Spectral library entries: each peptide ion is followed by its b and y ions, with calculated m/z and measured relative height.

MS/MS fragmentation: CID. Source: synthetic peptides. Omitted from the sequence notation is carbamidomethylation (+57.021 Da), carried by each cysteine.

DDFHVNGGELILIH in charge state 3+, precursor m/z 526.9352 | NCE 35
156.077,4 "y1"
231.061,3 "b2"
248.168,7 "y4^2"
269.161,11 "y2"
304.710,31 "y5^2"
364.654,2 "b6^2"
369.231,3 "y6^2"
382.245,72 "y3"
397.742,3 "y7^2"
421.675,10 "b8^2"
426.253,2 "y8^2"
483.274,16 "y9^2"
486.196,43 "b9^2"
495.329,100 "y4"
515.188,49 "b4"
542.738,41 "b10^2"
599.280,42 "b11^2"
601.338,3 "y11^2"
608.413,39 "y5"
614.257,6 "b5"
655.822,16 "b12^2"
674.872,17 "y12^2"
712.364,5 "b13^2"
728.300,5 "b6"
732.386,3 "y13^2"
737.456,6 "y6"
785.321,2 "b7"
842.343,5 "b8"
971.385,38 "b9"
1084.469,13 "b10"

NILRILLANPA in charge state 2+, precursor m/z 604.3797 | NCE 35
187.108,30 "y2"
228.134,2 "b2"
301.151,49 "y3"
341.218,2 "b3"
372.188,19 "y4"
418.789,2 "b7^2"
454.308,2 "b8^2"
485.272,41 "y5"
490.816,3 "y9^2"
497.319,7 "b4"
511.329,13 "b9^2"
547.358,4 "y10^2"
559.856,16 "b10^2"
610.404,4 "b5"
711.440,2 "y7"
723.488,55 "b6"
836.572,48 "b7"
867.541,3 "y8"
907.609,100 "b8"
980.625,8 "y9"
1021.652,76 "b9"

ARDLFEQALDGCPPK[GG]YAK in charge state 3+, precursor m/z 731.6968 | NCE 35
218.150,2 "y2"
343.172,2 "b3"
360.706,3 "y5^2"
366.687,1 "b6^2"
381.213,7 "y3"
409.232,38 "y6^2"
430.717,2 "b7^2"
456.257,4 "b4"
466.235,11 "b8^2"
489.247,8 "y7^2"
517.758,8 "y8^2"
522.777,10 "b9^2"
575.271,10 "y9^2"
580.291,7 "b10^2"
603.325,11 "b5"
608.801,5 "b11^2"
623.351,8 "y4"
631.814,6 "y10^2"
667.332,9 "y11^2"
688.817,21 "b12^2"
720.404,16 "y5"
737.343,1 "b13^2"
785.870,1 "b14^2"
795.883,1 "y13^2"
817.457,100 "y6"
860.426,13 "b7"
869.417,2 "y14^2"
906.939,7 "b15^2"
925.959,2 "y15^2"
931.463,23 "b8"
977.487,10 "y7"
983.472,2 "y16^2"
988.470,7 "b16^2"
1023.989,4 "b17^2"
1034.509,18 "y8"
1044.547,13 "b9"
1149.536,20 "y9"
1159.574,10 "b10"
1216.596,6 "b11"
1262.620,3 "y10"
1333.657,2 "y11"
1376.626,14 "b12"

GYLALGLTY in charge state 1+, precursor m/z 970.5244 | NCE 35
334.176,2 "b3"
405.213,7 "b4"
518.297,17 "b5"
566.318,12 "y5"
575.319,27 "b6"
637.356,10 "y6"
688.403,85 "b7"
750.440,7 "y7"
789.451,100 "b8"

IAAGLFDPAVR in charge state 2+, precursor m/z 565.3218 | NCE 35
175.119,2 "y1"
185.128,6 "b2"
256.166,4 "b3"
274.187,1 "y2"
313.187,16 "b4"
345.224,2 "y3"
409.232,4 "y7^2"
426.271,31 "b5"
437.743,1 "y8^2"
442.277,32 "y4"
473.261,33 "y9^2"
508.780,6 "y10^2"
557.304,14 "y5"
573.340,6 "b6"
688.366,14 "b7"
704.373,100 "y6"
817.457,11 "y7"
856.456,1 "b9"
874.478,18 "y8"
945.515,24 "y9"
955.525,5 "b10"
1016.552,2 "y10"